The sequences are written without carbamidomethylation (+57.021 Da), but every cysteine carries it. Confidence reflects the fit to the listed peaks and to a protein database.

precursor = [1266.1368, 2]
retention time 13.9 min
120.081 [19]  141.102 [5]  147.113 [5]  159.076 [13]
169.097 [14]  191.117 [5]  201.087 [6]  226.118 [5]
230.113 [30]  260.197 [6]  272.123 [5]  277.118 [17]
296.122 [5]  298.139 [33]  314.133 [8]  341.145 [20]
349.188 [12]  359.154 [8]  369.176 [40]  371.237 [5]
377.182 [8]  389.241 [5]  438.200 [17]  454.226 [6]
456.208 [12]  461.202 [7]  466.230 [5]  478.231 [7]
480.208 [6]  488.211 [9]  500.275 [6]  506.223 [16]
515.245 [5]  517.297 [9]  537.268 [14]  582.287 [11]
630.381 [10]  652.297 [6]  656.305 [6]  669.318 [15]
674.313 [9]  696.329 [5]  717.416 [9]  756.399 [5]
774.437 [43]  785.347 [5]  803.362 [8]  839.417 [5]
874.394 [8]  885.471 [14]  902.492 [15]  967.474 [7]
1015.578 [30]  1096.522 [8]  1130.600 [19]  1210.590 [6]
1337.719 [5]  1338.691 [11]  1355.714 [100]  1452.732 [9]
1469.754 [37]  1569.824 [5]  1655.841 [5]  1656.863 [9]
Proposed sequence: TGAFEPAEASVNAQDLRGSLQELK 0.99
Modified residues: none
Formula: C108H175N31O39
Theoretical neutral mass: 2530.2663 Da
Precursor mass error: -2.9 ppm
Bond coverage: 14 of 23
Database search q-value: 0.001
Assigned peaks: imm. F 120.081 | y1 147.113 | b2 159.076 | b3 230.113 | y2 260.197 | int AEA 272.123 | int EPA 298.139 | a4 349.188 | int AEAS 359.154 | int PAEA 369.176 | b4 377.182 | y3 389.241 | int PAEAS 456.208 | a5 478.231 | b5-H2O 488.211 | y4-NH3 500.275 | b5 506.223 | y4 517.297 | y5 630.381 | b7-H2O 656.305 | b7 674.313 | y6 717.416 | y7 774.437 | b8-H2O 785.347 | b8 803.362 | b9 874.394

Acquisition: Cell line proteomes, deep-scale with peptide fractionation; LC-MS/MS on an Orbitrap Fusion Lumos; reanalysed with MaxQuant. Digestion enzyme: trypsin. Acquired on Orbitrap Fusion Lumos.